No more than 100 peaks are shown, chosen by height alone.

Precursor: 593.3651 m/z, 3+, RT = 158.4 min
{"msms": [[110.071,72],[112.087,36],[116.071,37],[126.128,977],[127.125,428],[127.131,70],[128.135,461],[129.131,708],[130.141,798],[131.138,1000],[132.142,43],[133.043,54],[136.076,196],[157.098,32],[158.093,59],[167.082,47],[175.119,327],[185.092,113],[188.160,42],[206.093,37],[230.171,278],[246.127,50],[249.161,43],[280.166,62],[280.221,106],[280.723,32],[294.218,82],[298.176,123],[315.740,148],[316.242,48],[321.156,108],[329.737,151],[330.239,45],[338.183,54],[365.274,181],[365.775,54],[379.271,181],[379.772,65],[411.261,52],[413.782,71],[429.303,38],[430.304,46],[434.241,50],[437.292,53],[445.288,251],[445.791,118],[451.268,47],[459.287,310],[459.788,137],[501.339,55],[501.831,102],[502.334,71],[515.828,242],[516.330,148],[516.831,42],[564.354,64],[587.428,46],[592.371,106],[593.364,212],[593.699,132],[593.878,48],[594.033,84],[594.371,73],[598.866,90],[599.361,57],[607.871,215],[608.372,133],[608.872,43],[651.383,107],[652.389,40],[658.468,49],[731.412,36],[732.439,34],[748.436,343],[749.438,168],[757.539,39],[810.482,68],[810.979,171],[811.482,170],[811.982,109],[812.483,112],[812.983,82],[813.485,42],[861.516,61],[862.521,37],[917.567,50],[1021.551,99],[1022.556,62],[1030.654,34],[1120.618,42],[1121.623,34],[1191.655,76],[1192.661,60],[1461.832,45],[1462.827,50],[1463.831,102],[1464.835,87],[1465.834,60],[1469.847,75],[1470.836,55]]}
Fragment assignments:
y1+ +R 175.119
y2+ +Y 338.183
y3+ +L 451.268
y4+ +I 564.354
y5+ +S 651.383
y6+ +P 748.436
y7+ +L 861.516
y8+ +C[Carbamidomethyl] 1021.551
y9+ +V 1120.618
y10+ +A 1191.655
b1+ +[TMT6plex]-K[TMT6plex] 587.428
b1++ 294.218
b2+ +A 658.468
b2++ 329.737
b3+ +V 757.539
b3++ 379.271
b4+ +C[Carbamidomethyl] 917.567
b4++ 459.287
b5+ +L 1030.654
b5++ 515.828
b7++ +PS 607.871
y1-NH3+ 158.093
y2-NH3+ 321.156
y3-NH3+ 434.241
y6-NH3+ 731.412
b7-H2O++ 598.866
prec+++ 593.364
internal-PS-CO 157.098
internal-PS-H2O 167.082
internal-PS 185.092
internal-LPS-H2O 280.166
internal-LPS 298.176
internal-LPSI 411.261
imm(R-NH3) 112.087
imm(C(cam)) 133.043
imm(Y) 136.076
intact tag 230.171
tag reporter 126.128
tag reporter 127.125
tag reporter 127.131
tag reporter 128.135
tag reporter 129.131
tag reporter 130.141
tag reporter 131.138
tag reporter isotope 132.142
b2++ isotope 330.239
b3++ isotope 379.772
b4++ isotope 459.788
b5++ isotope 516.330
b5++ 2nd isotope 516.831
prec+++ isotope 593.699
prec+++ 2nd isotope 594.033
prec+++ 3rd isotope 594.371
b7-H2O++ isotope 599.361
b7++ isotope 608.372
b7++ 2nd isotope 608.872
y5+ isotope 652.389
y6+ isotope 749.438
y7+ isotope 862.521
y8+ isotope 1022.556
y9+ isotope 1121.623
y10+ isotope 1192.661
Top candidate: [TMT6plex]-K[TMT6plex]AVC[Carbamidomethyl]LPSILYR
How sure: very high
Also possible: none found
Modifications: a TMT 6/10/11-plex tag on the N-terminus, a TMT 6/10/11-plex tag on K1 and carbamidomethylation on C4
Formula: C76[13C]8H142N18[15N]2O19S
Theoretical neutral mass: 1777.0690 Da
Precursor mass error: +2.5 ppm
Explained intensity: 77%
Backbone bonds with an ion: 10 of 10
Protein match: Endoribonuclease Dicer (Dicer1, Q8R418)
Protein positions: 1050-1060
Organism: Mus musculus
Observed mass: 1777.073 Da
Residues the ladder does not order: none

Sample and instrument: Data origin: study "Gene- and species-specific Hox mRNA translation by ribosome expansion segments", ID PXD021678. In terms of species, the sample is from Mus musculus. Conditions of this sample: strain: C3H/10T1/2; material: cell lysate; extract: 4xS1m aptamer RNA pulldown, RNase A eluate. The proteins were cleaved with trypsin. The peptide ions were fragmented by HCD; the mass spectrometer was LTQ Orbitrap Elite.